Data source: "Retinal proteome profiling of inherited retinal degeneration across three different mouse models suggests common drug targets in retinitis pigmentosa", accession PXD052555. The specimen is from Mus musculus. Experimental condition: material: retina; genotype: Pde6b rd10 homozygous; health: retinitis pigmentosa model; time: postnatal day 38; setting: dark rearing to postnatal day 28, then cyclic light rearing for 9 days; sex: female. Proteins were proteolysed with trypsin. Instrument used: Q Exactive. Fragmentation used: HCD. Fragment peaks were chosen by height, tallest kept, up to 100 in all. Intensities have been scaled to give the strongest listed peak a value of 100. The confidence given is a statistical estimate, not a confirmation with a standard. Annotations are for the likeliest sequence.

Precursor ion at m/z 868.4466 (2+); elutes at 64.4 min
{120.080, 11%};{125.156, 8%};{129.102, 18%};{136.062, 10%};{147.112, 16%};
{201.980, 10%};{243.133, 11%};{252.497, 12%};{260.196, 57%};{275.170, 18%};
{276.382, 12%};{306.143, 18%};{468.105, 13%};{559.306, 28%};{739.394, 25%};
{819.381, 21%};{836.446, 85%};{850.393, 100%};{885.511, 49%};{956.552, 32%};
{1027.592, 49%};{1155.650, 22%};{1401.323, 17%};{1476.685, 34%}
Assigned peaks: {"147.112": "y1 +K", "260.196": "y2 +L", "559.306": "y5 +PSD", "885.511": "y8 +GLR", "956.552": "y9 +A", "1027.592": "y10 +A", "1155.650": "y11 +Q", "306.143": "b3 +GFT", "1476.685": "b14", "129.102": "y1-H2O", "836.446": "precursor-CH4SO(2+)", "120.080": "Imm-F"}
Call: GFTM(+15.99)QQAAGLRPSDLK (0.99)
Formula: C74H122N22O24S | Monoisotopic mass: 1734.8723 Da | Error: +3.7 ppm | Intensity explained: 62% | Cleavages seen: 8 of 15 | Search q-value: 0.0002 | Organism: Mus musculus | Observed mass: 1734.879 Da